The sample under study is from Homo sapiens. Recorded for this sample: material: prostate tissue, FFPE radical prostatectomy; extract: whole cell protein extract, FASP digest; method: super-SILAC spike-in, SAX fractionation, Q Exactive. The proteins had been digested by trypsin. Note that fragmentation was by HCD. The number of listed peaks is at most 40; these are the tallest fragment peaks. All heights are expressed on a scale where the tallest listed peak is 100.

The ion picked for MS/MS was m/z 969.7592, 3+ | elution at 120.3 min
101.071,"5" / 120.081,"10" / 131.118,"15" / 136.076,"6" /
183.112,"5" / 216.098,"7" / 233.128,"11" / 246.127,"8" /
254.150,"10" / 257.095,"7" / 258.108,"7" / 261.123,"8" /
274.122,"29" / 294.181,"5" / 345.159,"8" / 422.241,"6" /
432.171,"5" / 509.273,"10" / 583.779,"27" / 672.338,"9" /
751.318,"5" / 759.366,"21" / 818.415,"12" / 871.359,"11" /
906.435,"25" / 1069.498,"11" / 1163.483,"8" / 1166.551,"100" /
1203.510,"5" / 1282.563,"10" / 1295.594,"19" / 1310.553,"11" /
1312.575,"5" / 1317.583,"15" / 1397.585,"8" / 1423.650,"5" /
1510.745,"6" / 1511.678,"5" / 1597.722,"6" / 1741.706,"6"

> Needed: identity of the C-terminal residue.
Lysine, i.e. K.

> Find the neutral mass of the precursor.
The value is 2906.256 Da, the product of (m/z − 1.00728) and 3.

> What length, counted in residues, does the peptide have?
26 residues in total.

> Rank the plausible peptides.
LC(cam)AGTGEN(deam)KC(cam)AFSSQEPYFSYSGAFK
ID confidence: 0.99
Alternatives: none close

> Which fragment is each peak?
1166.55 (y10), 274.12 (b2), 583.78 (y10^2), 906.44 (y8), 759.37 (y7), 1295.59 (y11), 1317.58 (y24^2), 1310.55 (b12), 233.13 (int PY-CO), 871.36 (b16^2), 1069.50 (y9), 120.08 (Imm-F), 509.27 (y5), 1282.56 (a12), 672.34 (y6), 345.16 (b3), 1163.48 (b11), 246.13 (a2), 1397.59 (b13), 261.12 (int PY), 216.10 (int SQ), 258.11 (int QE), 1741.71 (b16), 136.08 (Imm-Y), 422.24 (y4), 1597.72 (y14), 1423.65 (y12), 101.07 (Imm-Q), 183.11 (y3^2), 432.17 (int SSQE), 294.18 (y2)

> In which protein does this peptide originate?
Lactotransferrin (LTF, P02788), residues 191 to 216.

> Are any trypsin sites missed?
Yes, 1: after K9.

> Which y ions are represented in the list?
y2, y3, y4, y5, y6, y7, y8, y9, y10, y11, y12, y14 and y24.

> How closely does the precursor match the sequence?
Expected m/z 969.7582; deviation +1.0 ppm.